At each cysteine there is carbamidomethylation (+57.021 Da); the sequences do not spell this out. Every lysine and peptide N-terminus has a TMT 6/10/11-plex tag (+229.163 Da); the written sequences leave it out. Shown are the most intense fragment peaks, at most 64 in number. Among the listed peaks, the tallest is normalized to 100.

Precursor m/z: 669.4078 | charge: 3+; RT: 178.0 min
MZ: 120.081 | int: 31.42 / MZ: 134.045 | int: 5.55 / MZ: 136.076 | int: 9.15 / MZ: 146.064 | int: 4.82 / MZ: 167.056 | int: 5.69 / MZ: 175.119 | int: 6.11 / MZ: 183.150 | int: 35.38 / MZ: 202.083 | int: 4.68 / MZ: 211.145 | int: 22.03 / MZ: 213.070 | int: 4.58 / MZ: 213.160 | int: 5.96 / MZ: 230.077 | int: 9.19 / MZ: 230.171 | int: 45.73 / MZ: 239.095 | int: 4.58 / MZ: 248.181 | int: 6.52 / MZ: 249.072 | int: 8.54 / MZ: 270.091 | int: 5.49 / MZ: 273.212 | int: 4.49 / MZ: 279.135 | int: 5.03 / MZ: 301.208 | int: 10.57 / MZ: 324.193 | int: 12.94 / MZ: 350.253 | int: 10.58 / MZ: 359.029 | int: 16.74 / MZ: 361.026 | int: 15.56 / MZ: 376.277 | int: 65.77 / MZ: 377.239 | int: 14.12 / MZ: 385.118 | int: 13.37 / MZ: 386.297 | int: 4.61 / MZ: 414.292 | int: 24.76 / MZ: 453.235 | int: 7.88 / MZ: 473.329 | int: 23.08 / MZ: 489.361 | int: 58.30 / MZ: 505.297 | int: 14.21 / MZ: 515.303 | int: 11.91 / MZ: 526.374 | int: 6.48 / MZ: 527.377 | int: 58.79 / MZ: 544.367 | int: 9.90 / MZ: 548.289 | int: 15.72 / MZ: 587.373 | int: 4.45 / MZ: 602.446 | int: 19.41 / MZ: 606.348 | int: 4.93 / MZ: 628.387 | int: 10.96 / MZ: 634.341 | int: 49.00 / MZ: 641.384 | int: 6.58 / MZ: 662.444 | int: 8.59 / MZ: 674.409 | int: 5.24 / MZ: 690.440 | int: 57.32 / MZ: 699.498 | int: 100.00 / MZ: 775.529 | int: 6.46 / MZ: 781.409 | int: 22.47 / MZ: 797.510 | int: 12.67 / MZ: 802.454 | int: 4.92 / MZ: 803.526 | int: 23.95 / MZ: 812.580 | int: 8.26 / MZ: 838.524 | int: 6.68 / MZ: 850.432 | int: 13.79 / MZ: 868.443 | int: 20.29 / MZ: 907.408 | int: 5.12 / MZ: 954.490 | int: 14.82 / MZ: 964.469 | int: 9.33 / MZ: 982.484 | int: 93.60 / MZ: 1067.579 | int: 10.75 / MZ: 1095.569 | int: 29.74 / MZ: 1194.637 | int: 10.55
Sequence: FQEFSNIVIPLIK [very strong]
Mods: only the fixed ones | Matched intensity: 61% | Cleavages seen: 12 of 12 | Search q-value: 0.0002 | Protein's organism: Homo sapiens | Precursor neutral mass: 2005.202 Da | Stretches of unproven order: none
Annotated peaks:
MZ: 120.081 | int: 31.42 | annotation: imm(F) / MZ: 134.045 | int: 5.55 | annotation: unknown / MZ: 136.076 | int: 9.15 | annotation: unknown / MZ: 146.064 | int: 4.82 | annotation: unknown / MZ: 167.056 | int: 5.69 | annotation: unknown / MZ: 175.119 | int: 6.11 | annotation: unknown / MZ: 183.150 | int: 35.38 | annotation: int(IP-CO) / MZ: 202.083 | int: 4.68 | annotation: int(SN) / MZ: 211.145 | int: 22.03 | annotation: int(IP) / MZ: 213.070 | int: 4.58 | annotation: unknown / MZ: 213.160 | int: 5.96 | annotation: int(IV) / MZ: 230.077 | int: 9.19 | annotation: unknown / MZ: 230.171 | int: 45.73 | annotation: tag ion / MZ: 239.095 | int: 4.58 | annotation: unknown / MZ: 248.181 | int: 6.52 | annotation: unknown / MZ: 249.072 | int: 8.54 | annotation: unknown / MZ: 270.091 | int: 5.49 | annotation: unknown / MZ: 273.212 | int: 4.49 | annotation: unknown / MZ: 279.135 | int: 5.03 | annotation: unknown / MZ: 301.208 | int: 10.57 | annotation: unknown / MZ: 324.193 | int: 12.94 | annotation: unknown / MZ: 350.253 | int: 10.58 | annotation: y4^2 / MZ: 359.029 | int: 16.74 | annotation: unknown / MZ: 361.026 | int: 15.56 | annotation: unknown / MZ: 376.277 | int: 65.77 | annotation: y1 / MZ: 377.239 | int: 14.12 | annotation: b1 / MZ: 385.118 | int: 13.37 | annotation: unknown / MZ: 386.297 | int: 4.61 | annotation: unknown / MZ: 414.292 | int: 24.76 | annotation: unknown / MZ: 453.235 | int: 7.88 | annotation: unknown / MZ: 473.329 | int: 23.08 | annotation: unknown / MZ: 489.361 | int: 58.30 | annotation: y2 / MZ: 505.297 | int: 14.21 | annotation: b2 / MZ: 515.303 | int: 11.91 | annotation: unknown / MZ: 526.374 | int: 6.48 | annotation: unknown / MZ: 527.377 | int: 58.79 | annotation: unknown / MZ: 544.367 | int: 9.90 | annotation: unknown / MZ: 548.289 | int: 15.72 | annotation: unknown / MZ: 587.373 | int: 4.45 | annotation: unknown / MZ: 602.446 | int: 19.41 | annotation: y3 / MZ: 606.348 | int: 4.93 | annotation: a3 / MZ: 628.387 | int: 10.96 | annotation: unknown / MZ: 634.341 | int: 49.00 | annotation: b3 / MZ: 641.384 | int: 6.58 | annotation: unknown / MZ: 662.444 | int: 8.59 | annotation: unknown / MZ: 674.409 | int: 5.24 | annotation: unknown / MZ: 690.440 | int: 57.32 | annotation: unknown / MZ: 699.498 | int: 100.00 | annotation: y4 / MZ: 775.529 | int: 6.46 | annotation: unknown / MZ: 781.409 | int: 22.47 | annotation: b4 / MZ: 797.510 | int: 12.67 | annotation: unknown / MZ: 802.454 | int: 4.92 | annotation: unknown / MZ: 803.526 | int: 23.95 | annotation: unknown / MZ: 812.580 | int: 8.26 | annotation: y5 / MZ: 838.524 | int: 6.68 | annotation: unknown / MZ: 850.432 | int: 13.79 | annotation: b5-H2O / MZ: 868.443 | int: 20.29 | annotation: b5 / MZ: 907.408 | int: 5.12 | annotation: unknown / MZ: 954.490 | int: 14.82 | annotation: a6 / MZ: 964.469 | int: 9.33 | annotation: b6-H2O / MZ: 982.484 | int: 93.60 | annotation: b6 / MZ: 1067.579 | int: 10.75 | annotation: a7 / MZ: 1095.569 | int: 29.74 | annotation: b7 / MZ: 1194.637 | int: 10.55 | annotation: b8

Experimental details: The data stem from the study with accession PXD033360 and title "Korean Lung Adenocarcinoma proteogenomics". In terms of species, the sample is from Homo sapiens. Protein digestion was performed with trypsin. Run on Q Exactive, fragmented with HCD.